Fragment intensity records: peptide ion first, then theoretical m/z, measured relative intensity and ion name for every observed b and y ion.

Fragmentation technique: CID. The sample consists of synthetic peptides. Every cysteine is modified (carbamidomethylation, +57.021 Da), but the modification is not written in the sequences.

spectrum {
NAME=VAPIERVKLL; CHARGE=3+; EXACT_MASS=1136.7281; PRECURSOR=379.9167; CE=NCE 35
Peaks
484.319 (I=999) [y8^2]
171.113 (I=75) [b2]
519.837 (I=51) [y9^2]
435.792 (I=5) [y7^2]
245.186 (I=2) [y2]
503.824 (I=2) [b9^2]
314.729 (I=1) [y5^2]
628.450 (I=1) [y5]
132.102 (I=1) [y1]
757.493 (I=1) [y6]
268.166 (I=1) [b3]
472.349 (I=1) [y4]
510.292 (I=1) [b5]
333.700 (I=1) [b6^2]
666.393 (I=1) [b6]
447.282 (I=1) [b8^2]
373.281 (I=1) [y3]
870.577 (I=1) [y7]
187.144 (I=1) [y3^2]
}

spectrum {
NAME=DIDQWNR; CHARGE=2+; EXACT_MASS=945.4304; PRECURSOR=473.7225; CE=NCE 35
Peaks
718.327 (I=999) [y5]
229.118 (I=284) [b2]
603.300 (I=118) [y4]
289.162 (I=101) [y2]
344.145 (I=83) [b3]
359.667 (I=63) [y5^2]
658.283 (I=63) [b5]
175.119 (I=47) [y1]
772.326 (I=42) [b6]
416.209 (I=18) [y6^2]
302.154 (I=5) [y4^2]
831.411 (I=1) [y6]
}

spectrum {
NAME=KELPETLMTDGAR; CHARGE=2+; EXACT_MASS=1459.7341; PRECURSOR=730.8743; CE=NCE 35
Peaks
1090.520 (I=999) [y10]
1203.604 (I=321) [y11]
602.306 (I=293) [y11^2]
1158.571 (I=246) [b10]
303.178 (I=224) [y3]
371.229 (I=213) [b3]
1286.630 (I=166) [b12]
1332.646 (I=163) [y12]
650.293 (I=145) [y6]
864.424 (I=135) [y8]
545.763 (I=122) [y10^2]
763.377 (I=85) [y7]
811.456 (I=78) [b7]
519.252 (I=64) [y5]
993.467 (I=63) [y9]
942.496 (I=51) [b8]
666.827 (I=47) [y12^2]
597.324 (I=47) [b5]
258.145 (I=47) [b2]
468.282 (I=38) [b4]
643.818 (I=37) [b12^2]
418.204 (I=25) [y4]
608.300 (I=23) [b11^2]
1043.544 (I=20) [b9]
497.237 (I=14) [y9^2]
579.789 (I=13) [b10^2]
382.192 (I=10) [y7^2]
522.276 (I=8) [b9^2]
246.156 (I=7) [y2]
1215.593 (I=6) [b11]
406.232 (I=2) [b7^2]
}

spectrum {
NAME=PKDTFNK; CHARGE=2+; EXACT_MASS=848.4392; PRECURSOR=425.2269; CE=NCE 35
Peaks
408.224 (I=999) [y3]
624.299 (I=694) [y5]
376.701 (I=299) [y6^2]
226.155 (I=234) [b2]
509.272 (I=222) [y4]
752.394 (I=159) [y6]
341.182 (I=156) [b3]
703.341 (I=146) [b6]
147.113 (I=100) [y1]
589.298 (I=89) [b5]
352.174 (I=71) [b6^2]
261.156 (I=60) [y2]
295.153 (I=52) [b5^2]
255.140 (I=25) [y4^2]
442.230 (I=24) [b4]
}

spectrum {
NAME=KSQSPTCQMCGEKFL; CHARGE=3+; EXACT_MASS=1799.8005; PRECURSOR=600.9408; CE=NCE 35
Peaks
835.360 (I=999) [b14^2]
761.826 (I=521) [b13^2]
753.360 (I=181) [y6]
593.329 (I=132) [y5]
685.799 (I=108) [y11^2]
697.779 (I=80) [b12^2]
407.265 (I=75) [y3]
279.170 (I=68) [y2]
524.731 (I=56) [b9^2]
729.315 (I=55) [y12^2]
536.308 (I=54) [y4]
586.748 (I=51) [y9^2]
459.211 (I=50) [b8^2]
431.225 (I=49) [b4]
377.184 (I=46) [y6^2]
442.704 (I=43) [y7^2]
884.400 (I=41) [y7]
917.415 (I=35) [b8]
629.325 (I=32) [b6]
528.278 (I=20) [b5]
789.356 (I=19) [b7]
633.257 (I=18) [b11^2]
1048.455 (I=17) [b9]
506.733 (I=16) [y8^2]
344.193 (I=16) [b3]
1012.459 (I=14) [y8]
793.344 (I=12) [y13^2]
637.272 (I=9) [y10^2]
1394.550 (I=9) [b12]
315.166 (I=9) [b6^2]
395.182 (I=7) [b7^2]
216.116 (I=6) [b4^2]
216.134 (I=6) [b2]
297.168 (I=5) [y5^2]
1208.486 (I=4) [b10]
1172.490 (I=2) [y9]
264.642 (I=2) [b5^2]
604.746 (I=1) [b10^2]
1265.507 (I=1) [b11]
204.136 (I=1) [y3^2]
1273.537 (I=1) [y10]
}

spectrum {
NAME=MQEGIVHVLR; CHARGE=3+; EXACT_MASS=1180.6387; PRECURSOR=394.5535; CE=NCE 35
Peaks
461.777 (I=999) [y8^2]
525.806 (I=434) [y9^2]
260.106 (I=284) [b2]
262.669 (I=142) [y4^2]
524.330 (I=134) [y4]
387.271 (I=125) [y3]
312.203 (I=101) [y5^2]
623.399 (I=71) [y5]
288.203 (I=69) [y2]
368.745 (I=31) [y6^2]
559.254 (I=23) [b5]
175.119 (I=21) [y1]
447.729 (I=19) [b8^2]
793.504 (I=16) [y7]
658.323 (I=12) [b6]
398.195 (I=9) [b7^2]
504.271 (I=8) [b9^2]
446.170 (I=7) [b4]
397.256 (I=5) [y7^2]
795.382 (I=4) [b7]
736.483 (I=3) [y6]
194.139 (I=1) [y3^2]
}

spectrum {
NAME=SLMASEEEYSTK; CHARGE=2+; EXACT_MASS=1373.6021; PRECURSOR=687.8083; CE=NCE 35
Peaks
587.750 (I=999) [y10^2]
972.416 (I=807) [y8]
1043.453 (I=652) [y9]
1174.493 (I=409) [y10]
885.384 (I=311) [y7]
756.341 (I=275) [y6]
498.256 (I=189) [y4]
335.193 (I=175) [y3]
332.164 (I=155) [b3]
403.201 (I=155) [b4]
1040.424 (I=143) [b9]
627.298 (I=137) [y5]
877.361 (I=93) [b8]
490.233 (I=68) [b5]
619.276 (I=67) [b6]
201.123 (I=50) [b2]
1127.456 (I=46) [b10]
748.318 (I=46) [b7]
644.292 (I=31) [y11^2]
248.160 (I=26) [y2]
1228.504 (I=21) [b11]
486.711 (I=11) [y8^2]
522.230 (I=9) [y9^2]
443.195 (I=4) [y7^2]
}

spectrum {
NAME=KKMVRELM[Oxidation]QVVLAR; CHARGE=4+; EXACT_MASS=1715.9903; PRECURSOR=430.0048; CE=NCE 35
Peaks
416.739 (I=999) [y7^2]
630.352 (I=424) [b10^2]
487.306 (I=423) [b4]
487.607 (I=423) [y12^3]
359.240 (I=372) [y3]
580.818 (I=358) [b9^2]
387.547 (I=349) [b9^3]
453.593 (I=325) [b11^3]
458.309 (I=313) [y4]
410.904 (I=310) [y10^3]
344.861 (I=286) [b8^3]
530.306 (I=256) [y13^3]
388.238 (I=174) [b3]
175.119 (I=140) [y1]
473.281 (I=134) [y8^2]
557.377 (I=119) [y5]
516.788 (I=90) [b8^2]
229.658 (I=89) [y4^2]
246.156 (I=79) [y2]
322.207 (I=66) [b5^2]
129.102 (I=64) [b2^2]
279.192 (I=53) [y5^2]
244.157 (I=52) [b4^2]
537.802 (I=47) [y9^2]
343.221 (I=44) [y6^2]
679.886 (I=40) [b11^2]
491.288 (I=38) [b12^3]
443.271 (I=27) [b7^2]
386.729 (I=24) [b6^2]
215.141 (I=24) [b5^3]
685.436 (I=20) [y6]
643.407 (I=17) [b5]
130.084 (I=15) [b3^3]
257.197 (I=15) [b2]
180.124 (I=15) [y3^2]
258.155 (I=15) [b6^3]
295.849 (I=11) [b7^3]
665.387 (I=8) [y11^2]
736.428 (I=6) [b12^2]
832.471 (I=4) [y7]
1032.569 (I=2) [b8]
945.555 (I=2) [y8]
772.450 (I=2) [b6]
794.955 (I=1) [y13^2]
}

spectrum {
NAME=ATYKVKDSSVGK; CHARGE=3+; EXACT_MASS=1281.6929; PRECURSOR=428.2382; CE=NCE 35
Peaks
555.811 (I=999) [y10^2]
606.335 (I=246) [y11^2]
474.280 (I=139) [y9^2]
592.294 (I=136) [y6]
410.232 (I=117) [y8^2]
477.267 (I=116) [y5]
173.092 (I=103) [b2]
403.724 (I=76) [b7^2]
568.801 (I=68) [b11^2]
563.319 (I=62) [b5]
819.457 (I=48) [y8]
390.235 (I=46) [y4]
204.134 (I=33) [y2]
360.698 (I=28) [y7^2]
720.389 (I=24) [y7]
691.414 (I=21) [b6]
303.203 (I=19) [y3]
147.113 (I=19) [y1]
346.211 (I=16) [b6^2]
296.650 (I=15) [y6^2]
464.250 (I=13) [b4]
447.240 (I=11) [b8^2]
540.290 (I=8) [b10^2]
490.756 (I=5) [b9^2]
336.155 (I=5) [b3]
947.552 (I=3) [y9]
239.137 (I=2) [y5^2]
806.441 (I=2) [b7]
893.473 (I=1) [b8]
152.105 (I=1) [y3^2]
282.163 (I=1) [b5^2]
980.505 (I=1) [b9]
232.629 (I=1) [b4^2]
}

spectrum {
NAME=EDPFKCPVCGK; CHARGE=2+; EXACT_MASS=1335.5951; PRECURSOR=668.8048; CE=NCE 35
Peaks
546.770 (I=999) [y9^2]
720.317 (I=137) [y6]
604.284 (I=88) [y10^2]
560.286 (I=84) [y5]
848.412 (I=59) [y7]
364.165 (I=37) [y3]
424.710 (I=22) [y7^2]
1092.533 (I=21) [y9]
245.077 (I=19) [b2]
973.445 (I=17) [b8]
995.480 (I=14) [y8]
489.198 (I=12) [b4]
777.324 (I=12) [b6]
1133.475 (I=11) [b9]
498.244 (I=10) [y8^2]
595.752 (I=9) [b10^2]
1190.497 (I=9) [b10]
617.293 (I=7) [b5]
342.130 (I=6) [b3]
204.134 (I=5) [y2]
463.233 (I=5) [y4]
567.241 (I=2) [b9^2]
389.165 (I=1) [b6^2]
1207.560 (I=1) [y10]
437.692 (I=1) [b7^2]
}

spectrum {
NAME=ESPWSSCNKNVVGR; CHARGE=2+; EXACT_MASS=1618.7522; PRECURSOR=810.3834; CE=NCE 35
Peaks
702.346 (I=999) [y12^2]
745.862 (I=248) [y13^2]
1120.553 (I=183) [y10]
1033.521 (I=127) [y9]
544.320 (I=83) [y5]
560.780 (I=74) [y10^2]
946.489 (I=73) [y8]
786.458 (I=60) [y7]
331.209 (I=41) [y3]
672.415 (I=37) [y6]
1388.626 (I=33) [b12]
1306.632 (I=30) [y11]
1289.558 (I=30) [b11]
430.277 (I=29) [y4]
694.817 (I=23) [b12^2]
653.820 (I=21) [y11^2]
1076.447 (I=13) [b9]
645.283 (I=12) [b11^2]
1403.685 (I=12) [y12]
587.246 (I=11) [b5]
500.214 (I=10) [b4]
232.140 (I=9) [y2]
1445.648 (I=8) [b13]
517.264 (I=8) [y9^2]
674.278 (I=7) [b6]
948.352 (I=6) [b8]
723.328 (I=5) [b13^2]
314.135 (I=5) [b3]
1190.490 (I=4) [b10]
834.309 (I=4) [b7]
1490.717 (I=1) [y13]
}

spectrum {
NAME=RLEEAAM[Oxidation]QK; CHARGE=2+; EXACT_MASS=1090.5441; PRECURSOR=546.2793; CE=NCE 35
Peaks
528.278 (I=999) [b4]
670.352 (I=415) [b6]
817.387 (I=271) [b7]
564.281 (I=183) [y5]
945.446 (I=174) [b8]
399.235 (I=171) [b3]
693.324 (I=127) [y6]
409.197 (I=123) [b7^2]
468.229 (I=111) [y8^2]
599.315 (I=97) [b5]
935.450 (I=83) [y8]
275.171 (I=59) [y2]
422.207 (I=51) [y3]
473.227 (I=39) [b8^2]
493.244 (I=38) [y4]
347.165 (I=24) [y6^2]
147.113 (I=11) [y1]
270.192 (I=10) [b2]
247.126 (I=9) [y4^2]
335.680 (I=7) [b6^2]
411.687 (I=6) [y7^2]
}